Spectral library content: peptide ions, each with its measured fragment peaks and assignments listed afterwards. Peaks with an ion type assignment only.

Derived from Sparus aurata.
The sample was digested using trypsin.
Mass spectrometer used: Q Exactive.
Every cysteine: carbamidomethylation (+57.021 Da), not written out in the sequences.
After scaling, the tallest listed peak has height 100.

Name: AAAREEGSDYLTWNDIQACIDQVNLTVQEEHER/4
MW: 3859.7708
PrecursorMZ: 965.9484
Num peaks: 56
288.132 27 internal TW
301.128 10 internal WN
304.159 12 y2
343.159 12 y8^3+
357.174 13 internal DIQ
360.132 9 internal QAC
389.146 10 internal CID
416.153 24 internal WND
441.218 23 y3
444.191 10 b9^2+
517.201 30 internal TWND
525.723 9 b10^2+
570.260 17 y4
623.786 11 b12-H2O^2+
628.302 17 b6
632.789 19 b12^2+
699.303 22 y5
716.823 17 b13-H2O^2+
798.878 15 y13^2+
827.358 54 y6
831.359 10 b15-H2O^2+
840.359 9 b15^2+
855.420 11 y14^2+
887.378 100 b9
926.427 43 y7
935.436 24 y15^2+
962.437 10 y16-NH3^2+
970.954 42 y16^2+
1025.984 14 y17-H2O^2+
1026.472 47 y17-NH3^2+
1027.473 98 y8
1034.983 39 y17^2+
1050.442 86 b10
1091.526 18 y18^2+
1135.532 28 a11
1140.559 28 y9
1149.037 19 y19^2+
1163.526 95 b11
1206.060 33 y20^2+
1236.579 19 y10-H2O
1246.560 54 b12-H2O
1254.599 86 y10
1264.572 73 b12
1299.098 9 y21^2+
1299.601 17 y21^2+ isotope
1349.625 11 y22^2+
1353.669 29 y11
1450.650 13 b13
1464.697 9 y12-NH3
1481.723 20 y12
1596.749 38 y13
1679.720 19 b15
1709.846 13 y14
1869.857 10 y15
1870.862 13 y15 isotope
1940.907 11 y16
Conf.: 99%

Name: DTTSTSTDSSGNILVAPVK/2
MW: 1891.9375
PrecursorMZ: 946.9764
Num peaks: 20
130.085 14 y1-NH3
147.112 44 y1
189.085 25 a2
197.127 18 internal PV
199.070 16 b2-H2O
217.081 28 b2
228.133 11 internal NI
300.117 57 b3-H2O
343.232 69 y3
387.149 33 b4-H2O
414.268 100 y4
488.197 11 b5-H2O
513.336 20 y5
626.420 22 y6
910.570 18 y9
997.595 12 y10
1084.630 39 y11
1199.656 31 y12
1300.699 30 y13
1387.730 42 y14
Conf.: 99%